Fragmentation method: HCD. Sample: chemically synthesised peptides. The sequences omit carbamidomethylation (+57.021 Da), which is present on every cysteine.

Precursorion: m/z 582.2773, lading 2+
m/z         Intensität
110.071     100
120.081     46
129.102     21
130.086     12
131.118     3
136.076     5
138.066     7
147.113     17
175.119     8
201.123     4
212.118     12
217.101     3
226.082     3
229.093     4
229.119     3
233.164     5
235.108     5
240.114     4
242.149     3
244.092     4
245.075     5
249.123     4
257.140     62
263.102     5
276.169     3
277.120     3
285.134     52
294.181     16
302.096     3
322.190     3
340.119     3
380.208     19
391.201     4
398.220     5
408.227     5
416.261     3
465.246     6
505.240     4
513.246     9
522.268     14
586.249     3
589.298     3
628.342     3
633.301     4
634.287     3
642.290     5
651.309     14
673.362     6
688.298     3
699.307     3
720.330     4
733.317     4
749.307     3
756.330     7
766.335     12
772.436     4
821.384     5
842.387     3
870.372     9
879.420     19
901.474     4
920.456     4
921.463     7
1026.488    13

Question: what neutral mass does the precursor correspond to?
1162.540 Da, i.e. (m/z − 1.00728) × 2.

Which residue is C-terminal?
K, that is, lysine.

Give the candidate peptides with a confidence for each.
HFLDEGGNFK
Confidence: very strong, 99%

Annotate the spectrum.
110.071 (imm. H) | 120.081 (imm. F) | 129.102 (y1-H2O+) | 130.086 (y1-NH3+) | 147.113 (y1+) | 201.123 (int LD-CO) | 226.082 (int EGG-H2O) | 229.093 (int GGN) | 229.119 (int LD) | 244.092 (int EGG) | 245.075 (int DE) | 257.140 (a2+) | 276.169 (y2-H2O+) | 285.134 (b2+) | 294.181 (y2+) | 302.096 (int DEG) | 380.208 (b3-H2O+) | 391.201 (y3-NH3+) | 398.220 (b3+) | 408.227 (y3+) | 465.246 (y4+) | 505.240 (y5-NH3+) | 513.246 (b4+) | 522.268 (y5+) | 633.301 (y6-H2O+) | 634.287 (y6-NH3+) | 642.290 (b5+) | 651.309 (y6+) | 699.307 (b6+) | 749.307 (y7-NH3+) | 756.330 (b7+) | 766.335 (y7+) | 870.372 (b8+) | 879.420 (y8+) | 1026.488 (y9+)